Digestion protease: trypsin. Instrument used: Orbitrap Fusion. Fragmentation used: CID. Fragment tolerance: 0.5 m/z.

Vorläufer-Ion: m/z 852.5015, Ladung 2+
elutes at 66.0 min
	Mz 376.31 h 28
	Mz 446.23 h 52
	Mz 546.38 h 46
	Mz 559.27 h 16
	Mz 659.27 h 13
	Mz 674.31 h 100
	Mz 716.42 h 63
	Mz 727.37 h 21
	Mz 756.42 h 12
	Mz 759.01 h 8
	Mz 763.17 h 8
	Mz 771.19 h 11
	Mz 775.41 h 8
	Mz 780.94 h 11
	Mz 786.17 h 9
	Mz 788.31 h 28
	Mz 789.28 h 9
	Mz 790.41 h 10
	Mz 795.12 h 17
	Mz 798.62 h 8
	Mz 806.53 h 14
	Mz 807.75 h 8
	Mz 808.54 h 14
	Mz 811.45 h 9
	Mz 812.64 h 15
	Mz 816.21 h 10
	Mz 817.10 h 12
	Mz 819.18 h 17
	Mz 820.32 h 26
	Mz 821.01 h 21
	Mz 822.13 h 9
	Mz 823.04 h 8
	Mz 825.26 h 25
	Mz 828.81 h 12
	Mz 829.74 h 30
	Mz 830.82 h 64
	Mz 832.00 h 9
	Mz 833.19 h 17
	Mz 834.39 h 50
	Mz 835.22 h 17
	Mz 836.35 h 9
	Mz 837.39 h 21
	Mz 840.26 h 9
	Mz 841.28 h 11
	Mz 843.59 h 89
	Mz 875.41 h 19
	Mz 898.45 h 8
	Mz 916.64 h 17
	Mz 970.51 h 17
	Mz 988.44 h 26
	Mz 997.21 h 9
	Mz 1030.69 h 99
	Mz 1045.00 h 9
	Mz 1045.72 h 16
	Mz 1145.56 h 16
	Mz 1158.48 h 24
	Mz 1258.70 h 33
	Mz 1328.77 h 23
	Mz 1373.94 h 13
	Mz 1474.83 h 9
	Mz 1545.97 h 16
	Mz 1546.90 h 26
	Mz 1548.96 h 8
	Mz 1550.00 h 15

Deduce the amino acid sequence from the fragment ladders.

The precursor, m/z 852.5015 with charge state 2+, has neutral mass 1702.988 Da.

Reading from the C-terminal end, the y series starts at water plus a proton (19.018):
y1 376.31: +357.29 = K(+229.16)
y? 546.38: +170.07 = a gap (could be A + V, or G + L/I, in either order)
y? 659.27: +112.89 = L/I
y? 716.42: +57.15 = G
y? 829.74: +113.32 = L/I
y? 916.64: +86.90 = S
y? 1030.69: +114.05 = N
y? 1145.56: +114.87 = D
y? 1258.70: +113.14 = L/I
y? 1373.94: +115.24 = D
Going from the last y ion to the whole peptide (MH+): 330.06 = T with the terminal +229.16

b ladder, read from the N-terminal end, beginning with a proton (1.007):
b2 446.23: +445.22 = a gap (could be D + T, or E + S, after taking off the terminal +229.16, in either order)
b3 559.27: +113.04 = L/I
b4 674.31: +115.04 = D
b5 788.31: +114.00 = N
b6 875.41: +87.10 = S
b7 988.44: +113.03 = L/I
b8 1045.72: +57.28 = G
b9 1158.48: +112.76 = L/I
b? 1328.77: +170.29 = a gap (could be A + V, or G + L/I, in either order)
Interval from the last b ion to the full peptide (MH+ less H2O): 357.22 = K(+229.16)

That gives [TMT6plex]-TDLDNSLGL[gap 170.29]K[TMT6plex]; these steps do not settle the rest. L is written for L/I.

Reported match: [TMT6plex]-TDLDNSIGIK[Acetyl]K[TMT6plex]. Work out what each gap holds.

170.29: K[Acetyl], 170.106 by calculation
The peptide's calculated mass is 1702.987 Da.

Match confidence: 0.99
Peaks accounted for:
y1 376.31
b2 446.23
y2 546.38
b3 559.27
y3 659.27
b4 674.31
y4 716.42
b5 788.31
b5 13C 789.28
y5 829.74
precursor-H2O^2 843.59
b6 875.41
y6 916.64
b7-H2O 970.51
b7 988.44
y7 1030.69
b8 1045.72
y8 1145.56
b9 1158.48
y9 1258.70
b10 1328.77
y10 1373.94